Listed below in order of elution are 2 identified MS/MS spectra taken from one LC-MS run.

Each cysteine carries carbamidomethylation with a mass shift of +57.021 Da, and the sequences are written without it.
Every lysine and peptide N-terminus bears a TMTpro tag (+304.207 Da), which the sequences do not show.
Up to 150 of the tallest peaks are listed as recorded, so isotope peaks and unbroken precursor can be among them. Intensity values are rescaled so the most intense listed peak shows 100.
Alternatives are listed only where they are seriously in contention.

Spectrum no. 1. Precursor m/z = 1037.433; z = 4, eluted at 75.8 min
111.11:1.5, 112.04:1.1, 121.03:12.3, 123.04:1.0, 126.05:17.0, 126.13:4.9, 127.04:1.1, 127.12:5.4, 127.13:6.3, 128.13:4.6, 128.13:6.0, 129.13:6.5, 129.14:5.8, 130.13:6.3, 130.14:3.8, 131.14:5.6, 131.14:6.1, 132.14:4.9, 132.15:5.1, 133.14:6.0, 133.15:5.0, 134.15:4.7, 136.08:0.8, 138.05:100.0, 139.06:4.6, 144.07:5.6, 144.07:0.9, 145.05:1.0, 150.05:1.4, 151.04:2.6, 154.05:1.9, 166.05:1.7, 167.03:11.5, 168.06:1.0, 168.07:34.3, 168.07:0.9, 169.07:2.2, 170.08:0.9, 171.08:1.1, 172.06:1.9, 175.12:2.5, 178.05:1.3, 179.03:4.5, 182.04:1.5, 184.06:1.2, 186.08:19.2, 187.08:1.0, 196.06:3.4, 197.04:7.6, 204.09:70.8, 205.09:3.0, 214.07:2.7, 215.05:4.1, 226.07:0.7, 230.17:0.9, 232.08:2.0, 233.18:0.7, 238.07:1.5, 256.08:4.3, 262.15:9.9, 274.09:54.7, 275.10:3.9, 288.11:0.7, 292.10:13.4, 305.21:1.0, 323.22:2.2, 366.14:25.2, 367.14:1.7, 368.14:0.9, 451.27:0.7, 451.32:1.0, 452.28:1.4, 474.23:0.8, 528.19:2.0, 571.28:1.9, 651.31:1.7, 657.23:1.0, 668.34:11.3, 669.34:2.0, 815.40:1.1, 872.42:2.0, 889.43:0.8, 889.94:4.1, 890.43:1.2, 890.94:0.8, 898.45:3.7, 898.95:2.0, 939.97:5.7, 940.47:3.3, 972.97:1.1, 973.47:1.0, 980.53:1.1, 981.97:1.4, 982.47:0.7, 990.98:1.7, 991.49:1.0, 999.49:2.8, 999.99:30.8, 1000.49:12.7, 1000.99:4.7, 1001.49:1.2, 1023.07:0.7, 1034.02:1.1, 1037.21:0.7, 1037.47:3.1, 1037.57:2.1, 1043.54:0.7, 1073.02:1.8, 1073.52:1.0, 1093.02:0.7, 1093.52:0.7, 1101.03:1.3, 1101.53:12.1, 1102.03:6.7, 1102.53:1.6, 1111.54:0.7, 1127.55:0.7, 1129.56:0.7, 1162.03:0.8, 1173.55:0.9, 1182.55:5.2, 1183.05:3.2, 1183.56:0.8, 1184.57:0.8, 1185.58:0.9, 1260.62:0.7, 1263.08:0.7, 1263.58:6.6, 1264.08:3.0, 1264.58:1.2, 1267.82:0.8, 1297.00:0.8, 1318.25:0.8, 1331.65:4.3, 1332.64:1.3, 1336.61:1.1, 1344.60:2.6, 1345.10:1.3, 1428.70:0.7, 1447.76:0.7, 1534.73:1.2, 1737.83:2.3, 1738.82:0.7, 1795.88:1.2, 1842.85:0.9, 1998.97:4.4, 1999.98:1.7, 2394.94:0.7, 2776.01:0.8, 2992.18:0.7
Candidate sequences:
1. FEN(+2350.83)QTGFPPPDSR (90%)
Annotated peaks: y1 = 175.12 | y2 = 262.15 | y5 = 571.28 | y6 = 668.34 | y7 = 815.40 | y8 = 872.42 | y10 = 1101.53 | y12 = 1344.60 | b1 = 452.28 | y6-NH3 = 651.31 | ox HexNAc fragment = 138.05 | ox HexNAc fragment = 144.07 | ox HexNAc-2H2O = 168.07 | ox HexNAc-H2O = 186.08 | ox HexNAc = 204.09 | ox NeuAc-H2O = 274.09 | ox NeuAc = 292.10 | ox HexHexNAc = 366.14 | ox Hex2HexNAc = 528.19 | Y0^2 = 898.45 | Y1^2 = 999.99 | Y1+Fuc^2 = 1073.02 | Y3^2 = 1182.55 | Y4^2 = 1263.58 | Y1 = 1998.97 | intact tag = 305.21 | reporter = 126.13 | reporter = 127.12 | reporter = 127.13 | reporter = 128.13 | reporter = 128.13 | reporter = 129.13 | reporter = 129.14 | reporter = 130.13 | reporter = 130.14 | reporter = 131.14 | reporter = 131.14 | reporter = 132.14 | reporter = 132.15 | reporter = 133.14 | reporter = 133.15 | reporter = 134.15 | ox HexNAc fragment 13C = 139.06 | ox HexNAc-2H2O 13C = 169.07 | ox HexNAc-H2O 13C = 187.08 | ox HexNAc 13C = 205.09 | ox NeuAc-H2O 13C = 275.10 | ox HexHexNAc 13C = 367.14 | ox HexHexNAc 13C2 = 368.14 | y6 13C = 669.34 | Y0^2 13C = 898.95 | Y1^2 13C = 1000.49 | Y1^2 13C2 = 1000.99 | Y1^2 13C3 = 1001.49 | Y1+Fuc^2 13C = 1073.52 | y10 13C = 1102.53 | Y3^2 13C = 1183.05 | Y3^2 13C2 = 1183.56 | Y4^2 13C = 1264.08 | Y4^2 13C2 = 1264.58 | Y1 13C = 1999.98

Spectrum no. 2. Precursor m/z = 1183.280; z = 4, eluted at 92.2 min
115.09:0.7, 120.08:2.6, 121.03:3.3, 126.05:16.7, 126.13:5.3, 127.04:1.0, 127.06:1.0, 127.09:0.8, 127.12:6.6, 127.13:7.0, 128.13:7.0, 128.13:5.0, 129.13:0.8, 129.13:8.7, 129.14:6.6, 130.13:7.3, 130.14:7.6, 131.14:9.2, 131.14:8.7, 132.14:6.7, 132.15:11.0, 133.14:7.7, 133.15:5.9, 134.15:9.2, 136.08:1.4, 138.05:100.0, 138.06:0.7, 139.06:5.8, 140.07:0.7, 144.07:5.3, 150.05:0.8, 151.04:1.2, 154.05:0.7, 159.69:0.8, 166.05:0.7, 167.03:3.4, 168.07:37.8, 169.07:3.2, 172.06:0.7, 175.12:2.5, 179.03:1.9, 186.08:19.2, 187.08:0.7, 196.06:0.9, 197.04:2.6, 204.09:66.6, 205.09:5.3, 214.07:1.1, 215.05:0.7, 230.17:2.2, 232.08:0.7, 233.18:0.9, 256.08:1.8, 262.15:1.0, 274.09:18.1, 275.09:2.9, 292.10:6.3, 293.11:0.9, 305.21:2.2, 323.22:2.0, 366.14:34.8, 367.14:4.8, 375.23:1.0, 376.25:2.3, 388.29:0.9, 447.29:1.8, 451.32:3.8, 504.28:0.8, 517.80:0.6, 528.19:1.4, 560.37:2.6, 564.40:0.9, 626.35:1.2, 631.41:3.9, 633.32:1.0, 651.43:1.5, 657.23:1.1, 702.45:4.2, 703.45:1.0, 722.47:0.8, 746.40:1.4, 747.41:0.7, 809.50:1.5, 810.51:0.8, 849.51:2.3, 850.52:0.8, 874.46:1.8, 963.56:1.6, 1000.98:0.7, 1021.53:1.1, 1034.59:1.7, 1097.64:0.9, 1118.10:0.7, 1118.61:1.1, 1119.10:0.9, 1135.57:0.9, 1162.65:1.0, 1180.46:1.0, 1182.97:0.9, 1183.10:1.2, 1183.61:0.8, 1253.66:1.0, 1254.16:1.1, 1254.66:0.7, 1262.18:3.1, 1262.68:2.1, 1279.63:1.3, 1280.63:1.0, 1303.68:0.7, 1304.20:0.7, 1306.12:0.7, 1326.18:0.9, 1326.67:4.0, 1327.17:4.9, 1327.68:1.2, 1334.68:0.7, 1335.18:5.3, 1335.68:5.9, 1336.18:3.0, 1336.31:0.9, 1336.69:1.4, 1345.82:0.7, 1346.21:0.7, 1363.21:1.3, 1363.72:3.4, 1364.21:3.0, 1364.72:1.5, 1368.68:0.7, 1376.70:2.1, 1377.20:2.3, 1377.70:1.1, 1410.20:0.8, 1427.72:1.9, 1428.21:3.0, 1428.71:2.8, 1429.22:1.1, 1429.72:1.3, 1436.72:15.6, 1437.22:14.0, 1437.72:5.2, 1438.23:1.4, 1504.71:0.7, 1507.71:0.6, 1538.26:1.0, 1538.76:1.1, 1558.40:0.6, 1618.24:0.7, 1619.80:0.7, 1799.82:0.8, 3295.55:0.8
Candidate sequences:
1. AALAAFNAQNNGSNFQLEEISR with an N-glycan of about 2061 Da, composition not settled (90%)
Annotated peaks: y1 = 175.12 | y3 = 375.23 | y5 = 633.32 | y6 = 746.40 | y7 = 874.46 | y8 = 1021.53 | y11 = 1279.63 | b1 = 376.25 | b2 = 447.29 | b3 = 560.37 | b4 = 631.41 | b5 = 702.45 | b6 = 849.51 | b7 = 963.56 | b8 = 1034.59 | ox HexNAc fragment = 138.05 | ox HexNAc fragment = 144.07 | ox HexNAc-2H2O = 168.07 | ox HexNAc-H2O = 186.08 | ox HexNAc = 204.09 | ox HexHexNAc = 366.14 | ox Hex2HexNAc = 528.19 | Y0^2 = 1335.18 | Y1^2 = 1436.72 | Imm-F = 120.08 | intact tag = 305.21 | reporter = 126.13 | reporter = 127.12 | reporter = 127.13 | reporter = 128.13 | reporter = 128.13 | reporter = 129.13 | reporter = 129.13 | reporter = 129.14 | reporter = 130.13 | reporter = 130.14 | reporter = 131.14 | reporter = 131.14 | reporter = 132.14 | reporter = 132.15 | reporter = 133.14 | reporter = 133.15 | reporter = 134.15 | ox HexNAc fragment 13C = 139.06 | ox HexNAc-2H2O 13C = 169.07 | ox HexNAc-H2O 13C = 187.08 | ox HexNAc 13C = 205.09 | ox HexHexNAc 13C = 367.14 | b5 13C = 703.45 | y6 13C = 747.41 | b6 13C = 850.52 | y11 13C = 1280.63 | Y0^2 13C = 1335.68 | Y0^2 13C2 = 1336.18 | Y0^2 13C3 = 1336.69 | Y1^2 13C = 1437.22 | Y1^2 13C2 = 1437.72 | Y1^2 13C3 = 1438.23

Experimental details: The origin of the sample is Homo sapiens. Proteolysis was carried out with trypsin. MS/MS on Orbitrap Exploris 480, fragmentation by HCD.